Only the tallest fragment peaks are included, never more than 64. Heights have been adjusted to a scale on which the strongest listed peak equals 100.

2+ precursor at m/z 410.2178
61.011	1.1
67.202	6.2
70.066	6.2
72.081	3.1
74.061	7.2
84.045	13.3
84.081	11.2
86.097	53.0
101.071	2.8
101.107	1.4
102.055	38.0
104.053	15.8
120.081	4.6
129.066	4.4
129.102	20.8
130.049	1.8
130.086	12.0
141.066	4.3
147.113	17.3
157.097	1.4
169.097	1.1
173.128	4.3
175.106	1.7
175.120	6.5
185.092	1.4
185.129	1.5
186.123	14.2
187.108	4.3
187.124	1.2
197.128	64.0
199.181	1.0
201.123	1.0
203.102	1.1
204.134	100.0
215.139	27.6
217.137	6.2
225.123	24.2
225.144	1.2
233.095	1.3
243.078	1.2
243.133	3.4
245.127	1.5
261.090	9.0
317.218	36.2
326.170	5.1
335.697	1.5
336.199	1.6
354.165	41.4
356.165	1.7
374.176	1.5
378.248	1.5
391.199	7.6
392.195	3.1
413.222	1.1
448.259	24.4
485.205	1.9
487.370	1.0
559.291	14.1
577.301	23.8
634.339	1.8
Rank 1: ELEMIGK
Confidence: 0.99
Other candidates: nothing close
Precursor mass error: +0.3 ppm | Matched intensity: 76% | Measured neutral mass: 818.421 Da | Order not fixed by the main ion series: E1-L2
Peaks accounted for:
61.011	1.1 = unassigned
67.202	6.2 = unassigned
70.066	6.2 = unassigned
72.081	3.1 = unassigned
74.061	7.2 = unassigned
84.045	13.3 = imm(E-H2O)
84.081	11.2 = imm(K-NH3)
86.097	53.0 = imm(L/I)
101.071	2.8 = unassigned
101.107	1.4 = imm(K)
102.055	38.0 = a1
104.053	15.8 = imm(M)
120.081	4.6 = unassigned
129.066	4.4 = unassigned
129.102	20.8 = y1-H2O
130.049	1.8 = unassigned
130.086	12.0 = y1-NH3
141.066	4.3 = unassigned
147.113	17.3 = y1
157.097	1.4 = unassigned
169.097	1.1 = unassigned
173.128	4.3 = unassigned
175.106	1.7 = unassigned
175.120	6.5 = unassigned
185.092	1.4 = unassigned
185.129	1.5 = unassigned
186.123	14.2 = y2-H2O
187.108	4.3 = y2-NH3
187.124	1.2 = y2-H2O isotope
197.128	64.0 = unassigned
199.181	1.0 = unassigned
201.123	1.0 = unassigned
203.102	1.1 = unassigned
204.134	100.0 = y2
215.139	27.6 = a2
217.137	6.2 = unassigned
225.123	24.2 = b2-H2O
225.144	1.2 = unassigned
233.095	1.3 = int(EM-CO)
243.078	1.2 = int(EM-H2O)
243.133	3.4 = b2
245.127	1.5 = unassigned
261.090	9.0 = int(EM)
317.218	36.2 = y3
326.170	5.1 = unassigned
335.697	1.5 = unassigned
336.199	1.6 = unassigned
354.165	41.4 = b3-H2O
356.165	1.7 = int(LEM-H2O)
374.176	1.5 = int(LEM)
378.248	1.5 = unassigned
391.199	7.6 = unassigned
392.195	3.1 = unassigned
413.222	1.1 = unassigned
448.259	24.4 = y4
485.205	1.9 = b4-H2O
487.370	1.0 = unassigned
559.291	14.1 = y5-H2O
577.301	23.8 = y5
634.339	1.8 = unassigned

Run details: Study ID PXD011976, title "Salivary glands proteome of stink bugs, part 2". The sample is from Nezara viridula. Sample details: material: salivary glands; sex and stage: mature female; extract: soluble protein extract, trypsin digest. The proteins were cleaved with trypsin. Mass spectrometer used: Q Exactive Plus.